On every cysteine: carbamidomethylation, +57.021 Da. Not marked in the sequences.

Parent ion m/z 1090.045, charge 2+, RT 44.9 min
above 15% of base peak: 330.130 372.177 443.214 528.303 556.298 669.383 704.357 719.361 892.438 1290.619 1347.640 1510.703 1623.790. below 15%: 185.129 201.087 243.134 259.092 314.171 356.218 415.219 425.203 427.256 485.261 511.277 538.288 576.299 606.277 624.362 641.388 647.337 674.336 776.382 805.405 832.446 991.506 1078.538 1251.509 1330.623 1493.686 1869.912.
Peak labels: [(576.299, "y5+"), (647.337, "y6+"), (704.357, "y7+"), (805.405, "y8+"), (892.438, "y9+"), (991.506, "y10+"), (1078.538, "y11+"), (1290.619, "y13+"), (1347.640, "y14+"), (1510.703, "y15+"), (1623.790, "y16+"), (185.129, "b2+"), (314.171, "b3+"), (443.214, "b4+"), (556.298, "b5+"), (669.383, "b6+"), (832.446, "b7+"), (1330.623, "y14-NH3+"), (1493.686, "y15-NH3+"), (425.203, "b4-H2O+"), (538.288, "b5-H2O+"), (415.219, "a4+"), (528.303, "a5+"), (641.388, "a6+"), (201.087, "internal AE"), (243.134, "internal EI"), (259.092, "internal EE"), (330.130, "internal AEE"), (356.218, "internal EII"), (372.177, "internal EEI"), (485.261, "internal EEII")]
Best hit: LAEEIIYGPDSVSTGASNDIK
Est. probability: 0.99
Alternative assignments: none in contention
Formula: C94H151N23O36
Calculated monoisotopic mass: 2178.0692 Da
Explained intensity: 90%
Residues whose order the peaks leave open: L1-A2, P9-D10, S17-K21

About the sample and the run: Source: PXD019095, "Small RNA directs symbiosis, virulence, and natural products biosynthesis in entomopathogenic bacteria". The biological source of the sample is Photorhabdus laumondii. Proteins were cut into peptides with trypsin. The mass spectrometer was Q Exactive.